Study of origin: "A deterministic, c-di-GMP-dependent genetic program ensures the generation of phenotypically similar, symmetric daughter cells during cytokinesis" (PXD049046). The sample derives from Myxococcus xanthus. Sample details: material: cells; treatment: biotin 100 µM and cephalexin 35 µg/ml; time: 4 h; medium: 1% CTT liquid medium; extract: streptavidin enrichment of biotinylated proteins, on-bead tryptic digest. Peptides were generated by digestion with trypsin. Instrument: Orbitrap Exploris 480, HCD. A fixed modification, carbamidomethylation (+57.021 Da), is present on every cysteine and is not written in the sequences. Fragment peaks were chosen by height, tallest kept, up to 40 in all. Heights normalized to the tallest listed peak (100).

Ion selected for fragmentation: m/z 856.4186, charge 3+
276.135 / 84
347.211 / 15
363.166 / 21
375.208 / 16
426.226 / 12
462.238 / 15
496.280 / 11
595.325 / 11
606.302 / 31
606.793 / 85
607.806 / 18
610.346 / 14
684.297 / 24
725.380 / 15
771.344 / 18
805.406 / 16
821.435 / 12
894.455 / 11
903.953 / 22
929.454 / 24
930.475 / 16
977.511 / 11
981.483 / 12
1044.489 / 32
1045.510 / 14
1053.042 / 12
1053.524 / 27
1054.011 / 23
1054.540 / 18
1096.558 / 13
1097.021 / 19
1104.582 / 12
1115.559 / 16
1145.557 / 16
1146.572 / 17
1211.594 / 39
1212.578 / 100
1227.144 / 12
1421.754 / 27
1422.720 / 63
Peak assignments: 426.226 y4, 610.346 y6, 725.380 y7, 929.454 y9, 1044.489 y10, 1212.578 y12, 606.793 y12^2, 1422.720 y14, 903.953 y17^2, 1053.524 y20^2, 1097.021 y21^2, 1146.572 y22^2, 276.135 b3, 375.208 b4, 462.238 b5, 347.211 a4, 595.325 int(PTWPI)
First choice: GFAVSPSDPTWPIPAN(+0.98)GFDALGGHR (0.90)
PTMs: deamidation on N16 | Monoisotopic mass: 2566.2241 Da | Mass error: +3.8 ppm | Explained intensity: 59% | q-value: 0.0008 | Taxon: Myxococcus xanthus | Neutral mass: 2566.234 Da | Order not fixed by the main ion series: G1-A3, P6-D8, P9-W11, P12-I13, P14-A15, G17-F18, A20-L21, G22-R25